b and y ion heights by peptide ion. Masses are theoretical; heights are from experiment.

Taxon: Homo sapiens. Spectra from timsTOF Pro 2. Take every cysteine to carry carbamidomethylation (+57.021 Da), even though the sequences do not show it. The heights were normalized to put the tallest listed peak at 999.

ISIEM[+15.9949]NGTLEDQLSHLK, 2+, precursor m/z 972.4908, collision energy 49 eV
260.197 837 y2
484.288 999 y4
597.372 520 y5
725.430 422 y6
840.457 641 y7
862.398 447 b8
969.500 601 y8
1082.584 406 y9
1183.632 682 y10
1240.653 203 y11
1354.696 796 y12

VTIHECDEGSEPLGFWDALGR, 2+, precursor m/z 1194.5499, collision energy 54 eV
345.224 684 y3
416.262 513 y4
451.266 594 b4
580.309 783 b5
717.368 738 y6
740.340 999 b6
864.436 540 y7
984.409 774 b8
1257.505 306 b11
1347.669 864 y12

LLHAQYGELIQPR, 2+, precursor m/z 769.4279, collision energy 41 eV
364.234 614 b3
400.230 782 y3
435.271 451 b4
513.314 559 y4
563.330 652 b5
626.398 348 y5
783.415 348 b7
812.462 679 y7
975.526 749 y8
1103.584 999 y9
1174.621 749 y10
1266.684 190 b11

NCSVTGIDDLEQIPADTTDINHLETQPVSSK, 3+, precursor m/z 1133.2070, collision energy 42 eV
275.081 859 b2
321.177 191 y3
461.181 779 b4
517.298 749 y5
562.229 881 b5
732.334 632 b7
835.423 823 y15^2+
847.361 874 b8
928.455 984 y17^2+
962.388 485 b9
976.982 881 y18^2+
1033.524 999 y19^2+
1075.472 345 b10
1204.515 367 b11
1333.643 529 y24^2+
1418.696 624 y26^2+
1445.658 73 b13
1613.748 485 b15

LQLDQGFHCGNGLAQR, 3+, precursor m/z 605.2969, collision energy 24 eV
272.664 91 y5^2+
303.178 500 y2
506.741 422 y9^2+
544.320 999 y5
635.785 436 b11^2+
655.341 474 b6
802.409 946 b7
850.900 386 y15^2+
939.468 273 b8
1012.474 343 y9
1270.563 254 b11

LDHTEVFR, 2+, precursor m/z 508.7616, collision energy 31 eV
322.187 831 y2
366.177 904 b3
421.256 946 y3
550.298 999 y4
651.346 799 y5
788.405 757 y6
903.432 452 y7

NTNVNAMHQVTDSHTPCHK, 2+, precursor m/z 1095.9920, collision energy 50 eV
541.255 856 y4
614.289 761 b6
642.303 392 y5
779.362 999 y6
866.394 143 y7
1010.447 785 b9

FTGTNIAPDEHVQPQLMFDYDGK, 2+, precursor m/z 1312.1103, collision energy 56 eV
482.225 999 y4
597.251 954 y5
634.320 390 b6
705.357 879 b7
1116.503 526 y9
1213.556 518 y10
1282.606 466 b12
1341.614 541 y11

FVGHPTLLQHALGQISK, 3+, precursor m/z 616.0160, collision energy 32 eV
347.229 442 y3
441.224 549 b4
532.309 378 y5
565.809 842 b10^2+
601.327 663 b11^2+
604.362 642 y11^2+
645.393 678 y6
703.412 849 y13^2+
716.430 571 y7
750.410 885 b14^2+
752.409 564 b7
800.452 699 y15^2+
853.489 606 y8
865.493 699 b8
981.548 999 y9
993.552 606 b9
1094.632 842 y10

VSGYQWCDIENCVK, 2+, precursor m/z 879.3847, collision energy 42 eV
406.212 902 y3
407.193 491 b4
520.255 854 y4
535.251 999 b5
649.297 830 y5
721.330 580 b6
762.381 693 y6
877.408 443 y7
881.361 604 b7
1037.439 604 y8
1109.472 862 b9
1223.518 830 y9
1351.577 395 y10